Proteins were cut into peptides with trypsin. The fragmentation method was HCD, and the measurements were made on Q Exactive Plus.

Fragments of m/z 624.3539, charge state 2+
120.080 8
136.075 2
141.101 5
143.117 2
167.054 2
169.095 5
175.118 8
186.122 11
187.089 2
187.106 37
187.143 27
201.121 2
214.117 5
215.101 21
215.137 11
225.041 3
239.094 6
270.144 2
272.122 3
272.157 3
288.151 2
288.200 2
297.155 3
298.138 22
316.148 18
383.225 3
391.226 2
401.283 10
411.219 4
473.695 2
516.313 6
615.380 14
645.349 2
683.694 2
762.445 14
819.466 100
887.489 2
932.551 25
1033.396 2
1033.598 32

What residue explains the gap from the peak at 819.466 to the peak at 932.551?
The residue mass of leucine or isoleucine (L/I) is 113.084, which matches the gap of 113.085.

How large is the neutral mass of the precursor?
1246.693 Da = 2 × (m/z − 1.00728).

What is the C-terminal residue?
Arginine (R).

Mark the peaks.
175.118: y1 +R, 288.200: y2 +L, 401.283: y3 +L, 516.313: y4 +D, 615.380: y5 +V, 762.445: y6 +F, 819.466: y7 +G, 932.551: y8 +L, 1033.598: y9 +T, 215.101: b2 +DV, 316.148: b3 +T, 298.138: b3-H2O, 411.219: b4-H2O, 187.106: a2, 288.151: a3, 187.143: int(TL-CO), 201.121: int(VT), 215.137: int(TL), 272.157: int(TLG), 120.080: imm. F

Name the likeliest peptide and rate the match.
DVTLGFVDLLR (confident)